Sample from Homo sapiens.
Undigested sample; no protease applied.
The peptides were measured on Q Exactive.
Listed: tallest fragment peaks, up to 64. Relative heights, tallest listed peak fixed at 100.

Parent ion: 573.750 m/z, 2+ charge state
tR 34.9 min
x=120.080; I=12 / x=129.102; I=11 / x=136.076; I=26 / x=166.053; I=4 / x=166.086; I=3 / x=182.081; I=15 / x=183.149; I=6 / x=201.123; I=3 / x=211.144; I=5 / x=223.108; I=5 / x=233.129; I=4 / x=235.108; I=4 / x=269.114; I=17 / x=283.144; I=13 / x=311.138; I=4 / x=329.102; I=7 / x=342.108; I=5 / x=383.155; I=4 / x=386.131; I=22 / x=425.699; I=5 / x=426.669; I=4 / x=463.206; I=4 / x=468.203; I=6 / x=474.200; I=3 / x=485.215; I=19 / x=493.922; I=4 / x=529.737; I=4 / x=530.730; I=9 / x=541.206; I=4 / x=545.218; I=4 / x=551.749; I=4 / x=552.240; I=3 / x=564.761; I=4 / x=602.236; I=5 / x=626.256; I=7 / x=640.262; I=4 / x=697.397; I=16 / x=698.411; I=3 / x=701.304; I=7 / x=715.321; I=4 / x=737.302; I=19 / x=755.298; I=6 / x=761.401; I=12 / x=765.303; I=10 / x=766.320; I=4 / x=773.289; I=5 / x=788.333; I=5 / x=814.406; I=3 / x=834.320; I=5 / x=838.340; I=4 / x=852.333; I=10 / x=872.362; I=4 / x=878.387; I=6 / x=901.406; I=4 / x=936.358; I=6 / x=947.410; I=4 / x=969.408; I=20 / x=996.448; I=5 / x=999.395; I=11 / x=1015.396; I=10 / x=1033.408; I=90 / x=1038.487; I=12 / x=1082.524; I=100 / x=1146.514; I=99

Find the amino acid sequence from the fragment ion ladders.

The precursor at m/z 573.750 with charge 2+ has a neutral mass of 1145.485 Da.

y ladder, read from the C-terminal end, beginning with water plus a proton (19.018):
y1 182.081: +163.063 = Y
y2 269.114: +87.033 = S
y? 626.256: +357.142 = a gap of unknown composition
y? 773.289: +147.033 = M(+15.99)
y? 936.358: +163.069 = Y
y? 1033.408: +97.050 = P
Delta (MH+ - last y): 113.08 = L/I

Starting from a proton (1.007), the b series reads from the N-terminus:
b2 211.144: +210.137 = maybe L/I + P; order not shown
b? 715.321: +504.177 = a gap of unknown composition
b? 878.387: +163.066 = Y
Going from the last b ion to the whole peptide (MH+ minus water): 250.10 = maybe C + F, or S + Y; order not shown

Between the cleavages of b 715.321 and y 626.256, by the precursor mass: 194.08 = maybe G + H; order not shown

Putting the steps together: LPYM[+15.9949](194.08 Da)YSY. This is not a full sequence. L stands for leucine or isoleucine, which have the same mass.

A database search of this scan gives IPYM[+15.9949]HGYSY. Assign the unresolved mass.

Gap 194.08 -> HG (194.080)
The peptide's calculated mass is 1145.485 Da.

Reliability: 99%
Ions assigned: Imm-Y = 136.076, y1 = 182.081, a2 = 183.149, b2 = 211.144, y2 = 269.114, internal PYM[+15.9949]H = 545.218, internal PYM[+15.9949]HG = 602.236, y5 = 626.256, b6 = 715.321, internal PYM[+15.9949]HGY = 765.303, y6 = 773.289, y7-CH4SO = 872.362, b7 = 878.387, y7 = 936.358, b8-H2O = 947.410, y8-CH4SO = 969.408, y8-H2O = 1015.396, y8 = 1033.408